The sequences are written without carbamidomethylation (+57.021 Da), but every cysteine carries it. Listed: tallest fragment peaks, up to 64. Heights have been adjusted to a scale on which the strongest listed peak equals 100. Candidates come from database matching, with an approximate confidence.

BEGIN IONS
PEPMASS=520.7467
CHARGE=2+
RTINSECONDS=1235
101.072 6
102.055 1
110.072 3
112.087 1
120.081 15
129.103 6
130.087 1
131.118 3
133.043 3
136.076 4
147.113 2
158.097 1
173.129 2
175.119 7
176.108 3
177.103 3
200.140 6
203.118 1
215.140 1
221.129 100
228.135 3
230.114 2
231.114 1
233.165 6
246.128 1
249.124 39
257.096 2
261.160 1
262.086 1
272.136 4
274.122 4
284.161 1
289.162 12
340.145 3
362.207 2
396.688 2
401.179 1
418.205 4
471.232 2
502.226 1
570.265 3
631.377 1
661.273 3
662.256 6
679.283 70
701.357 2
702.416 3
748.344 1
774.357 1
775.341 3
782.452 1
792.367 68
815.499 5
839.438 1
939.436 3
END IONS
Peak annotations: a2 = 221.129; y5 = 679.283; y6 = 792.367; b2 = 249.124; imm(F) = 120.081; y2 = 289.162; y1 = 175.119; internal FI-CO = 233.165; y5-NH3 = 662.256; y3 = 418.205; y2-NH3 = 272.136; internal IC = 274.122; y7 = 939.436; y5^2 = 340.145; y5-H2O = 661.273; y6-NH3 = 775.341; imm(C(cam)) = 133.043; y6^2 = 396.688; b3 = 362.207; internal CT = 262.086; imm(E) = 102.055; y4-NH3 = 502.226; b2-H2O = 231.114; internal IC-CO = 246.128; y6-H2O = 774.357; internal FI = 261.160; imm(R-NH3) = 112.087; y3-NH3 = 401.179
Putative peptide: TFICTENR
Chance of being right: 99%
PTMs: only the fixed ones
Chemical formula: C43H69N13O15S
Error: +3.0 ppm
Bonds covered: 6 of 7
From protein: phosphoenolpyruvate carboxykinase (GTP) (LOC116303070, A0A6P8IMW7)
Order taken from the database: C4-T5

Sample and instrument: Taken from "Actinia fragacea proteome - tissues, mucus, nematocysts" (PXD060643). Sample organism: Actinia fragacea. Recorded for this sample: extract: SDT buffer protein extract, trypsin digest. Proteins were cut into peptides with trypsin. Recorded with HCD fragmentation (instrument: Q Exactive HF).